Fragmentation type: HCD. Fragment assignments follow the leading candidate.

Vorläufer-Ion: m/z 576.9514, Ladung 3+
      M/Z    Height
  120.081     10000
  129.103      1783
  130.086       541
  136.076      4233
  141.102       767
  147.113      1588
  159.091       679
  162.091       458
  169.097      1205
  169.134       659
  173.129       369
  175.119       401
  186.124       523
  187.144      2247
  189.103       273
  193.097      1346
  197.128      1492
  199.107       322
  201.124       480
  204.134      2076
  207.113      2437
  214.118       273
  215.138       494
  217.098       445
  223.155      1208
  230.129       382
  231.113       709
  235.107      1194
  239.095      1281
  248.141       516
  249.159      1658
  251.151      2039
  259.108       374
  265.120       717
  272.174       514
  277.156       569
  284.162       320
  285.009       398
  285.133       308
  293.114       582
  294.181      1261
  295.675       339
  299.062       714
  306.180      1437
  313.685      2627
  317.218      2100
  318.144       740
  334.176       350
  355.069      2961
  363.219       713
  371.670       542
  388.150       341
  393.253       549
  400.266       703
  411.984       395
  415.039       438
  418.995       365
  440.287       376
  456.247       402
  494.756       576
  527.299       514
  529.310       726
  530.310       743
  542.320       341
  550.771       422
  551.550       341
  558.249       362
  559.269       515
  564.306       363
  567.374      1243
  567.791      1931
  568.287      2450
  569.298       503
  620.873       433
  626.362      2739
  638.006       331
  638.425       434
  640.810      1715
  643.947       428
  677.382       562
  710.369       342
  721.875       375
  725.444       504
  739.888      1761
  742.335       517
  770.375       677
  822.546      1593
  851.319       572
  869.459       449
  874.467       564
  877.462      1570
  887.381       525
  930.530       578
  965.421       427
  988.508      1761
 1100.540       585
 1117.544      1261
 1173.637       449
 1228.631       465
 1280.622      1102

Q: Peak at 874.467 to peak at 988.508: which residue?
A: Between the peaks lies a gap of 114.041, matching asparagine (N), for which the residue mass is 114.043.

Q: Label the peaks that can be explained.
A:
imm. F: 120.081
y1-H2O: 129.103
y1-NH3: 130.086
imm. Y: 136.076
y1: 147.113
y2-H2O: 186.124
y2: 204.134
a2: 207.113
b2-H2O: 217.098
b2: 235.107
y3: 317.218
b3-H2O: 318.144
y8(2+): 494.756
y9-NH3(2+): 550.771
int. C[+57.0215]FHI: 558.249
y9(2+): 559.269
y10(2+): 640.810
y7: 874.467
y8: 988.508
y9: 1117.544
y10: 1280.622

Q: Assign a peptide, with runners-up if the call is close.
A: FSTLYENC[+57.0215]FHILGK
Confidence: 99%

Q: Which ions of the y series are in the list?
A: y1, y2, y3, y7, y8, y9 and y10.

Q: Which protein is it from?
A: Exportin-5 (XPO5, Q9HAV4), residues 840 to 853.

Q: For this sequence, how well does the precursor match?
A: Since the calculated m/z is 576.9520, the error works out to -1.0 ppm.

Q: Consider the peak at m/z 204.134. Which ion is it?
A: The ion at m/z 204.134 is y2, corresponding to the last 2 residues (GK), charge 1+.